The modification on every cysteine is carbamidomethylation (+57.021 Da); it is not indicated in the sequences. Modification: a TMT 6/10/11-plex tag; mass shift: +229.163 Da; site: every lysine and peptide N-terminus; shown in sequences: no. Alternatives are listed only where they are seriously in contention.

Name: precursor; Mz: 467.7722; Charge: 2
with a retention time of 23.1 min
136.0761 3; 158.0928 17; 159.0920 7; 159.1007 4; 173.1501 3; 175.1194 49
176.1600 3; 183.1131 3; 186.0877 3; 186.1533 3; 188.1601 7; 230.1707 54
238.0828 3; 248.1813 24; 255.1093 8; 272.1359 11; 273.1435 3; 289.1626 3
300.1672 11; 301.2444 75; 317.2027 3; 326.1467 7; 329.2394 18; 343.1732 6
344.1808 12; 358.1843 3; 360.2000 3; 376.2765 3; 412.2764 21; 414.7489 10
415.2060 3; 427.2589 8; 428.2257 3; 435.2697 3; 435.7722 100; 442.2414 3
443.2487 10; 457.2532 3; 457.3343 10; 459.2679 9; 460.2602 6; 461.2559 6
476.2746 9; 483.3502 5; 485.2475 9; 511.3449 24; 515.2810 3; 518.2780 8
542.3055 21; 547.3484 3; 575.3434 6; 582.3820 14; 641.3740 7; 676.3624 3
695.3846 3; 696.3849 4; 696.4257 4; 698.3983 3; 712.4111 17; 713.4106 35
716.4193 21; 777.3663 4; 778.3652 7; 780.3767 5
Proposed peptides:
1) VM[Oxidation]VAGGR (prob. 98%)
Modifications: oxidation on M2 | Elemental formula: C36[13C]4H72N11[15N]O11S | Mass error: +3.2 ppm | Backbone bonds with an ion: 5 of 6 | Measured neutral mass: 933.530 Da | Specificity: one end was not made by the enzyme | Residues whose order the peaks leave open: none
Matched peaks:
136.0761 3 unassigned; 158.0928 17 y1-NH3; 159.0920 7 unassigned; 159.1007 4 unassigned; 173.1501 3 unassigned; 175.1194 49 y1
176.1600 3 unassigned; 183.1131 3 unassigned; 186.0877 3 int. AGG; 186.1533 3 unassigned; 188.1601 7 unassigned; 230.1707 54 cleaved tag
238.0828 3 unassigned; 248.1813 24 unassigned; 255.1093 8 unassigned; 272.1359 11 y3-NH3; 273.1435 3 unassigned; 289.1626 3 y3
300.1672 11 unassigned; 301.2444 75 a1; 317.2027 3 unassigned; 326.1467 7 unassigned; 329.2394 18 b1; 343.1732 6 y4-NH3
344.1808 12 unassigned; 358.1843 3 unassigned; 360.2000 3 y4; 376.2765 3 unassigned; 412.2764 21 b2-CH4SO; 414.7489 10 unassigned
415.2060 3 unassigned; 427.2589 8 unassigned; 428.2257 3 unassigned; 435.2697 3 unassigned; 435.7722 100 parent-CH4SO²⁺; 442.2414 3 y5-NH3
443.2487 10 unassigned; 457.2532 3 unassigned; 457.3343 10 unassigned; 459.2679 9 y5; 460.2602 6 unassigned; 461.2559 6 unassigned
476.2746 9 b2; 483.3502 5 unassigned; 485.2475 9 unassigned; 511.3449 24 b3-CH4SO; 515.2810 3 unassigned; 518.2780 8 unassigned
542.3055 21 y6-CH4SO; 547.3484 3 a3; 575.3434 6 b3; 582.3820 14 b4-CH4SO; 641.3740 7 unassigned; 676.3624 3 unassigned
695.3846 3 unassigned; 696.3849 4 unassigned; 696.4257 4 b6-CH4SO; 698.3983 3 unassigned; 712.4111 17 unassigned; 713.4106 35 unassigned
716.4193 21 unassigned; 777.3663 4 unassigned; 778.3652 7 unassigned; 780.3767 5 unassigned

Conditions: Derived from Mus musculus. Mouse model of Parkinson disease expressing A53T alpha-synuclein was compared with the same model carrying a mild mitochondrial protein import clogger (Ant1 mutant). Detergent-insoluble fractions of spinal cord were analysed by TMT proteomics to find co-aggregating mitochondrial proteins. Conditions of this sample: material: spinal cord, Triton X-100 insoluble fraction; extract: 0.5% Triton X-100 insoluble fraction. The proteins had been digested by trypsin. Acquisition instrument: Orbitrap Fusion Lumos.